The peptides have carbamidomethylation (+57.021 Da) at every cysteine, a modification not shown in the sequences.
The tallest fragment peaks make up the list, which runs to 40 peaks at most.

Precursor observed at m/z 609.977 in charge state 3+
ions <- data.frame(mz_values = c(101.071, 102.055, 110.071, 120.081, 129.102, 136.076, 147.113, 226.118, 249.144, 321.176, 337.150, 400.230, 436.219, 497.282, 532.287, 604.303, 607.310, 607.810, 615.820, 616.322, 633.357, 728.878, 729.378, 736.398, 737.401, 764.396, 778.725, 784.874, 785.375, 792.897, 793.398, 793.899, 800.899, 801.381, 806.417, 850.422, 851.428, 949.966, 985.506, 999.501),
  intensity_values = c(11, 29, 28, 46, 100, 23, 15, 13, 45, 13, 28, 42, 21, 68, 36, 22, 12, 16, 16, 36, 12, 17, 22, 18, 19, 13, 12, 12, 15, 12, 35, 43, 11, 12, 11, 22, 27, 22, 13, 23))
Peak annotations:
| m/z | ion |
|---|---|
| 147.113 | y1 +K |
| 321.176 | y3 +SS |
| 633.357 | y6 +QAL |
| 764.396 | y7 +M |
| 851.428 | y8 +S |
| 129.102 | y1-H2O |
| 604.303 | parent-NH3+++ |
| 101.071 | Imm-Q |
| 102.055 | Imm-E |
| 120.081 | Imm-F |
What it could be:
1. KVDTKEFESMQALSSK - strong
Mods: none
Formula: C78H130N20O28S
Theoretical neutral mass: 1826.9084 Da
Explained intensity: 29%
Backbone bonds with an ion: 5 of 15
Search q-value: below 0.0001
Order not fixed by the main ion series: K1-E8, Q11-L13

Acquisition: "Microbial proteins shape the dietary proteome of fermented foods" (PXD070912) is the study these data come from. Conditions of this sample: material: tempeh; extract: SDS lysate, S-Trap tryptic peptides. Proteins were subjected to digestion with trypsin. The mass spectrometer used was Orbitrap Exploris 480, with HCD as the fragmentation method.